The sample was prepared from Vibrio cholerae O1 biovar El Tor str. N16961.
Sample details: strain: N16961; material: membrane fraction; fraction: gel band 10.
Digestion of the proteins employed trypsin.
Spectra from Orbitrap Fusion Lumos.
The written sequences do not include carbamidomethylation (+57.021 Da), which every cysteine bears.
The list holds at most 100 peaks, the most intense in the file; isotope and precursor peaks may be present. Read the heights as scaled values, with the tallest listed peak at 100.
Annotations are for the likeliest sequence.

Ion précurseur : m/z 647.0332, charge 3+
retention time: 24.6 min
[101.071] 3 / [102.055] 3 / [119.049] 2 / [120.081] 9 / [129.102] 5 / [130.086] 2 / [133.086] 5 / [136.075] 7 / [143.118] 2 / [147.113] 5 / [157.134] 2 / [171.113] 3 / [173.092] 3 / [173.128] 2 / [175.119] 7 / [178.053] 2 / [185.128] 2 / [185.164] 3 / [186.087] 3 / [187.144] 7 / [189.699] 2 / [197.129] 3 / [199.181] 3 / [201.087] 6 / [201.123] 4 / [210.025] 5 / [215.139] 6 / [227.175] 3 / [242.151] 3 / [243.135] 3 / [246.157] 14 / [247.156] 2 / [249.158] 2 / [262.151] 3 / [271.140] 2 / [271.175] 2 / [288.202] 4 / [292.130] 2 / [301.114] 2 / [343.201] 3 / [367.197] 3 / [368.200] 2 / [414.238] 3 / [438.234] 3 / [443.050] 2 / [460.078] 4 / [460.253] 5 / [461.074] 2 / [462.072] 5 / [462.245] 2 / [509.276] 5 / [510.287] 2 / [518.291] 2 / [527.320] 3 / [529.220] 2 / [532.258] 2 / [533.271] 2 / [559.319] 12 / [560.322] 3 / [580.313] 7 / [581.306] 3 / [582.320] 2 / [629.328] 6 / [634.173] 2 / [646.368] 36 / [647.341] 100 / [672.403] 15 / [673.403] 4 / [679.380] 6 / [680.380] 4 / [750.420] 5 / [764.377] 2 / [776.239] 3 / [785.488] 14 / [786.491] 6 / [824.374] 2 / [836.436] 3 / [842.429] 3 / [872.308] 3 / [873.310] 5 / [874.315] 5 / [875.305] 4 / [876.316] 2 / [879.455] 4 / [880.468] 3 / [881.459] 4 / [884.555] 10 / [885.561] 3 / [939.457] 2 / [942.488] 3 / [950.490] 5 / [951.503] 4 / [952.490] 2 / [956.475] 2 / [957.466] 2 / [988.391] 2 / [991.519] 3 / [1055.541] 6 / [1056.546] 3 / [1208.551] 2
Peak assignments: 101.071 [immonium Q], 102.055 [immonium E], 175.119 [y1], 187.144 [a2], 197.129 [b2-H2O], 215.139 [b2], 246.157 [y2], 301.114 [DAN internal], 343.201 [b3], 414.238 [b4], 460.253 [y4], 510.287 [b5-NH3], 527.320 [b5], 559.319 [y5], 560.322 [y5 13C], 672.403 [y6], 673.403 [y6 13C], 785.488 [y7], 786.491 [y7 13C], 842.429 [b8], 884.555 [y8], 885.561 [y8 13C], 939.457 [b9-NH3], 956.475 [b9], 1055.541 [b10], 1056.546 [b10 13C]
Likeliest peptide: TLQAIEDANVVLLVVDAR (confidence 99%)
Mass error: -0.4 ppm; Share of listed intensity explained: 28%; Cleavages seen: 13 of 17; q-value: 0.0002; From protein: GTPase Der (der, Q9KTW7); Species: Vibrio cholerae; Observed mass: 1938.078 Da; Order taken from the database: T1-L2, E6-A8, V15-D16